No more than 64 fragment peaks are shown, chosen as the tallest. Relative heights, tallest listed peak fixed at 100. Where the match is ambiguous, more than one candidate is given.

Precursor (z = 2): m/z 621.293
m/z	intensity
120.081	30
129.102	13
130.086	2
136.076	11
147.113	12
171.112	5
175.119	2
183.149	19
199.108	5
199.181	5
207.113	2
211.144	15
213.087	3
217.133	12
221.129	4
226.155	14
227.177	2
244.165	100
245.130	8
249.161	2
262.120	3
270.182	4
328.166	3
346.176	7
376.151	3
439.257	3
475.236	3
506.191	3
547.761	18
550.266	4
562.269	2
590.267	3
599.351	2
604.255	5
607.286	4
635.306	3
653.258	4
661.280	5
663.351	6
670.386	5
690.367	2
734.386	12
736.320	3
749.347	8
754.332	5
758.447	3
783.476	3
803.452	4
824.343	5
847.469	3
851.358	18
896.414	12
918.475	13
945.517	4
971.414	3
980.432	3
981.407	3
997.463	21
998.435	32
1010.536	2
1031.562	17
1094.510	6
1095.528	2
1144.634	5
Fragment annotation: 120.081 F immonium | 129.102 y1-H2O | 130.086 y1-NH3 | 147.113 y1 | 171.112 internal PT-CO | 199.108 internal PT | 213.087 internal DP | 217.133 a2 | 226.155 y2-H2O | 244.165 y2 | 245.130 b2 | 262.120 internal FN | 328.166 b3-H2O | 346.176 b3 | 475.236 b4-H2O | 506.191 internal NFED | 547.761 y9^2 | 590.267 b5-NH3 | 607.286 b5 | 635.306 y5 | 749.347 y6 | 896.414 y7 | 981.407 b8-NH3 | 997.463 y8 | 998.435 b8 | 1094.510 y9
Proposed sequence: FPTFNFEDPK (90%)
Chemical formula: C60H80N12O17 | Share of listed intensity explained: 61% | Backbone bonds with an ion: 7 of 9 | From protein: ATP synthase peripheral stalk subunit F6, mitochondrial (Atp5pf, P21571) | Organism: Rattus norvegicus | Observed mass: 1240.571 Da
Looks chimeric with: GVLFYGPPGC(+45.99)GK [z=2] - 270.182 b3 | 604.255 y6 | 661.280 y7 | 734.386 b7 | 824.343 y8 | 971.414 y9

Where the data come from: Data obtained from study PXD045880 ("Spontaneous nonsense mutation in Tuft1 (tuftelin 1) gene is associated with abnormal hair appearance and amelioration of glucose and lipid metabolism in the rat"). The sample is from Rattus norvegicus. Experimental condition: strain: BXH6 recombinant inbred; material: liver; genotype: wild type. Digestion was done with trypsin. Spectra were acquired by HCD fragmentation; the instrument was Orbitrap Exploris 480.